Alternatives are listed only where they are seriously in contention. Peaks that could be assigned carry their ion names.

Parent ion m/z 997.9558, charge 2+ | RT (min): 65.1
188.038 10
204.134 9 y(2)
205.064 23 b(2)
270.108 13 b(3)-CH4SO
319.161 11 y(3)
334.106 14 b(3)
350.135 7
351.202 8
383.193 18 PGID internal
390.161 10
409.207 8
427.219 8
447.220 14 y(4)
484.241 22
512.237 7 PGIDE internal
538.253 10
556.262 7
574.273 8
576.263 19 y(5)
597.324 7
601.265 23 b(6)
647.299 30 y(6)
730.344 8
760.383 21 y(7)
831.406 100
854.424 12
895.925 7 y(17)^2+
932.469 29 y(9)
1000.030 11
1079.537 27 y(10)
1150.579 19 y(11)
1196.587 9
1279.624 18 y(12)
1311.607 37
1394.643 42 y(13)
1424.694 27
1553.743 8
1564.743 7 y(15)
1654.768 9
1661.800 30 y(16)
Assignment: GM[Oxidation]EPGIDEAFTALAEQN[Deamidated]GK, probability 98%
Mods: oxidation on M2 and deamidation on N17; Molecular formula: C84H131N21O33S; Intensity explained: 54%; Source protein: Ferredoxin--NADP reductase (petH, Q55318); Position in protein: 375-393; Precursor neutral mass: 1993.897 Da; Residues the ladder does not order: G1-M2, G5-I6, T11-A12, G18-K19

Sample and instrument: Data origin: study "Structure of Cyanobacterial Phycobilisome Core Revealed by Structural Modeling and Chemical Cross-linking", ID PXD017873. Species sampled: Synechocystis sp. PCC 6803 substr. GT-S. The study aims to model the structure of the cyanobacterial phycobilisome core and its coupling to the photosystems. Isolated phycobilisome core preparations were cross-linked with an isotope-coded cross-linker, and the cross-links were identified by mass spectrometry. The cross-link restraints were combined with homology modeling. The sample: treatment: BS3 chemical cross-linking. The proteins underwent trypsin digestion. The measurements were made on Q Exactive HF.